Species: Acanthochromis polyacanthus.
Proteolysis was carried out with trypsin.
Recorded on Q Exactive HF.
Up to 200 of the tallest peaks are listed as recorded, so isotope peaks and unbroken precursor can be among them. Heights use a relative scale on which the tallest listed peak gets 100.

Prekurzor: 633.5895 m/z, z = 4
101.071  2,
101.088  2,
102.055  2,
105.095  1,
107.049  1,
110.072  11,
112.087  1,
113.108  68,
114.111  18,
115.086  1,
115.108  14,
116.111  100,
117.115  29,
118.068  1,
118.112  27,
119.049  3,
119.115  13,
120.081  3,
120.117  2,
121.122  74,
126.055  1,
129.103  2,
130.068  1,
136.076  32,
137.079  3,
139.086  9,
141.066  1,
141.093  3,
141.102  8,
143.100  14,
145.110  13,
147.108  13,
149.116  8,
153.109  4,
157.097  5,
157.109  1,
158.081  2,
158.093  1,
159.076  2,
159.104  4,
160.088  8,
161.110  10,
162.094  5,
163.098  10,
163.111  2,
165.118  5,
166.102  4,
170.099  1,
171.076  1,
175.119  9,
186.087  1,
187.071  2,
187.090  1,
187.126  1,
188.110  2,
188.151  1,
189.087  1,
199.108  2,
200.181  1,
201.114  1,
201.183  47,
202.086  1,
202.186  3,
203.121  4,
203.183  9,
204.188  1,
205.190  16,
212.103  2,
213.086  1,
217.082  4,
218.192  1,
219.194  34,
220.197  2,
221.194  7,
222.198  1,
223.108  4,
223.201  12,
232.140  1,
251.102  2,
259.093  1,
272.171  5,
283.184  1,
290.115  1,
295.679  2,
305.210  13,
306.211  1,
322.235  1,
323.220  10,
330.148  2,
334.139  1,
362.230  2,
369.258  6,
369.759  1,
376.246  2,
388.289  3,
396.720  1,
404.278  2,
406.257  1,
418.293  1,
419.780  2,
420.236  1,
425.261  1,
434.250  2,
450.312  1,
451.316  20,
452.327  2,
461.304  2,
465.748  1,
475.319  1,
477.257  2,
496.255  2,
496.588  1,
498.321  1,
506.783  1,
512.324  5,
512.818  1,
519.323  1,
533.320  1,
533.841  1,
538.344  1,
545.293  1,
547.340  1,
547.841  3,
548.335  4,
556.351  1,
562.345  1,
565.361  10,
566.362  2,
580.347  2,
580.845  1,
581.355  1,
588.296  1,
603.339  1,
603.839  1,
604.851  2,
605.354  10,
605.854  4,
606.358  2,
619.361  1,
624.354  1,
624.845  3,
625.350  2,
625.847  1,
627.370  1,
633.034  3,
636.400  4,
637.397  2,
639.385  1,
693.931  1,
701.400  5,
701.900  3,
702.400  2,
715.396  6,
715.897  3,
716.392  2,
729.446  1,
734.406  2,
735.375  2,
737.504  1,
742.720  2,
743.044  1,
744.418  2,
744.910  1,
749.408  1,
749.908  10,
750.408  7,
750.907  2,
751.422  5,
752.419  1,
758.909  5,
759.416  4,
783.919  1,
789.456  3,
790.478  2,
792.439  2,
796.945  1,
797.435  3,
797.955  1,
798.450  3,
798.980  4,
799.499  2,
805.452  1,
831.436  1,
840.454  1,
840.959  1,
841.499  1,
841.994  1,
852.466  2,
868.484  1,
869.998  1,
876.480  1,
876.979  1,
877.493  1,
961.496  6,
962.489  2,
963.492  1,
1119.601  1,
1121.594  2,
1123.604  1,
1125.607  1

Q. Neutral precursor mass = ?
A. 2530.329 Da. Working: subtract the proton mass 1.00728 from the m/z, then multiply by 4.

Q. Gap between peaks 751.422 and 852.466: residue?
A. gap=101.044; residue=threonine (T); residue mass=101.048

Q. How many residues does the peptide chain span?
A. 15 residues long.

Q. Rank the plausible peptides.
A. [iTRAQ8plex]-K[iTRAQ8plex]TGQADGYSYTDANK[iTRAQ8plex] (confidence 0.99)

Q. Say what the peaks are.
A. {"451.316": "y1+", "565.361": "y2+", "283.184": "y2++", "636.400": "y3+", "751.422": "y4+", "852.466": "y5+", "737.504": "b1+", "369.258": "b1++", "419.780": "b2++", "512.324": "b4++", "547.841": "b5++", "605.354": "b6++", "715.396": "b8++", "758.909": "b9++", "840.454": "b10++", "548.335": "y2-NH3+", "619.361": "y3-NH3+", "734.406": "y4-NH3+", "749.908": "b9-H2O++", "831.436": "b10-H2O++", "101.071": "Imm-Q", "136.076": "Imm-Y", "305.210": "intact tag", "113.108": "reporter", "114.111": "reporter", "115.108": "reporter", "116.111": "reporter", "117.115": "reporter", "118.112": "reporter", "119.115": "reporter", "120.117": "reporter", "121.122": "reporter", "137.079": "Imm-Y 13C", "306.211": "intact tag 13C", "369.759": "b1++ 13C", "566.362": "y2+ 13C", "605.854": "b6++ 13C", "606.358": "b6++ 13C2", "715.897": "b8++ 13C", "750.408": "b9-H2O++ 13C", "750.907": "b9-H2O++ 13C2", "752.419": "y4+ 13C", "759.416": "b9++ 13C", "840.959": "b10++ 13C"}

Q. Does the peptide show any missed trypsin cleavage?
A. 1, after K1.

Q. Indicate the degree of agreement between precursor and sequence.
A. From the calculated m/z, 633.5931, an error of -5.6 ppm follows.